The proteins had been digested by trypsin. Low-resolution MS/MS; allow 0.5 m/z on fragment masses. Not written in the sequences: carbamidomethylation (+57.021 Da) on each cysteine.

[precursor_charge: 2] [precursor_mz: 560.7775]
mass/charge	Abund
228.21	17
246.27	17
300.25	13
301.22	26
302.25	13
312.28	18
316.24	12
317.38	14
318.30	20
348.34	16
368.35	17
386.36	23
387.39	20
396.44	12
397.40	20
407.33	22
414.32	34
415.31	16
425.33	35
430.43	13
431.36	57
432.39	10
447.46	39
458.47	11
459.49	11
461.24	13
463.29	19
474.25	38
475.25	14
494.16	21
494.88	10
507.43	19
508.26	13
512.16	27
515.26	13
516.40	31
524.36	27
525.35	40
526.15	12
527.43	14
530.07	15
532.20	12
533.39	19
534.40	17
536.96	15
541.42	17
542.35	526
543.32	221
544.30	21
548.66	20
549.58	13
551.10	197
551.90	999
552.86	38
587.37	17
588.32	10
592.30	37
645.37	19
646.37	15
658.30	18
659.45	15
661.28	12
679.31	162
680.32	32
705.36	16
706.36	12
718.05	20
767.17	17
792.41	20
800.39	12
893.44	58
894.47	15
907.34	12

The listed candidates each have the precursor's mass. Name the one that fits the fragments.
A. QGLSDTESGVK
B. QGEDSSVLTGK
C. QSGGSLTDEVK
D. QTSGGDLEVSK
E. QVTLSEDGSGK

E: QVTLSEDGSGK. Matches among the b and y ions: 3 for A, 2 for B, 3 for C, 3 for D and 10 for E.

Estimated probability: 99%
Labelled peaks:
301.22  a3
414.32  a4
425.33  b4-NH3
447.46  y9++
512.16  b5-NH3
551.90  precursor-H2O++
592.30  y6
679.31  y7
680.32  y7 isotope
893.44  y9
894.47  y9 isotope